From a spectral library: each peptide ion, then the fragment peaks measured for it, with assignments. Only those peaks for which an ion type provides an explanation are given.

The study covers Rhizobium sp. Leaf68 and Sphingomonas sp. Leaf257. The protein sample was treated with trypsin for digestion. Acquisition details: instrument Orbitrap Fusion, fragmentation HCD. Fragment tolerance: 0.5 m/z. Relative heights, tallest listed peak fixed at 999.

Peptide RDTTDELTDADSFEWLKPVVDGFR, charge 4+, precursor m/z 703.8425
(120.1 436) <immonium F>
(129.1 467) <a1+>
(187.1 540) <b3++>
(379.2 369) <y3+>
(466.8 333) <b8++>
(589.3 356) <b5+>
(693.4 315) <y18-H2O+++ or y18-NH3+++>
(718.3 999) <b6+>
(719.3 294) <b6+ isotope>
(789.5 916) <y7+>
(831.5 388) <b7+>
(848.2 600) <y14++>
(883.7 346) <y15++>
(941.2 575) <y16++>
(991.7 243) <y17++>
Match confidence: 99%